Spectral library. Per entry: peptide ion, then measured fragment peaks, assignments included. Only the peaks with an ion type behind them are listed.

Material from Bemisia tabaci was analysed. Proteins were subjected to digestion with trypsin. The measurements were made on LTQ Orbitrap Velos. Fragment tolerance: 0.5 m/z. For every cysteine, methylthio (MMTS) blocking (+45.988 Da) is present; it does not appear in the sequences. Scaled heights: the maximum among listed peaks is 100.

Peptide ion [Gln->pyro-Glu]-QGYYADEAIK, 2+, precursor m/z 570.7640
260.20, 7 y2
331.38, 8 y3
460.46, 13 y4
467.22, 24 a4
486.78, 13 y8 2+
495.20, 87 b4
561.81, 25 parent-H2O 2+
575.23, 8 y5
646.30, 79 y6
647.41, 6 y6 isotope
681.32, 7 b6
809.32, 19 y7
881.20, 21 b8
994.22, 100 b9
995.21, 6 b9 isotope
Chance of being right: 0.99

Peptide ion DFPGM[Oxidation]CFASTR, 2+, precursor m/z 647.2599
516.21, 100 y9 2+
589.66, 2 y10 2+
638.12, 11 parent-H2O 2+
730.20, 3 y6
1031.32, 8 y9
Chance of being right: 0.90